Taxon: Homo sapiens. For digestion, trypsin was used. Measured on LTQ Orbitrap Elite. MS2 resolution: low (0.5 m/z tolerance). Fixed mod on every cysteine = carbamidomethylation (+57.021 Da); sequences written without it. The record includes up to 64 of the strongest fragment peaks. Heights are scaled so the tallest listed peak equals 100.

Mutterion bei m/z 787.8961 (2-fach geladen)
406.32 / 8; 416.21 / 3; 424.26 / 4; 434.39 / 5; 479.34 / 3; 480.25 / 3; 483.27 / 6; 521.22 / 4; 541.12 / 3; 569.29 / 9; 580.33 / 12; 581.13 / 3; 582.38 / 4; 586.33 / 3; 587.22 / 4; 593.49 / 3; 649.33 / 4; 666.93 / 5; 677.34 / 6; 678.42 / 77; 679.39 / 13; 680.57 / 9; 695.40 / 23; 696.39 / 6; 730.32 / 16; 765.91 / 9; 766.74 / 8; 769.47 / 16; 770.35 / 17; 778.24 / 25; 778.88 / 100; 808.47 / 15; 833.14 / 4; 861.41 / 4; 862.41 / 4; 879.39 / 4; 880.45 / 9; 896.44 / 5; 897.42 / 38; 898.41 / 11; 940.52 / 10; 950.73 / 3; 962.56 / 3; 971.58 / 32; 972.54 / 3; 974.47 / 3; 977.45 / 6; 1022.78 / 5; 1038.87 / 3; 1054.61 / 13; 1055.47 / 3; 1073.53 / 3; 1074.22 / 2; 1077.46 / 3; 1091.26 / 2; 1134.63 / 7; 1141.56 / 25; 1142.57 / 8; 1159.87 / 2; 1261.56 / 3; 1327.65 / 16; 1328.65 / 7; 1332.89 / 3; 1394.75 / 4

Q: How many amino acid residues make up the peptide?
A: The peptide is 13 residues long.

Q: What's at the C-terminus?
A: R, that is, arginine.

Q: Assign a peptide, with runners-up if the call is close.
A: DK[Label:2H(4)]WSNFDPTGLER[Label:13C(6)] [0.99]

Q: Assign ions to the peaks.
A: 416.21 -> b3-H2O, 434.39 -> b3, 521.22 -> b4, 678.42 -> y6, 679.39 -> y6 13C, 730.32 -> y12++, 778.88 -> prec-H2O++, 879.39 -> b7-H2O, 880.45 -> b7-NH3, 897.42 -> b7, 898.41 -> b7 13C, 940.52 -> y8, 977.45 -> b8-NH3, 1054.61 -> y9, 1055.47 -> y9 13C, 1077.46 -> b9-H2O, 1134.63 -> b10-H2O, 1141.56 -> y10, 1142.57 -> y10 13C, 1327.65 -> y11, 1328.65 -> y11 13C, 1394.75 -> b12

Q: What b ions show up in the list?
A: b3, b4, b7 and b12.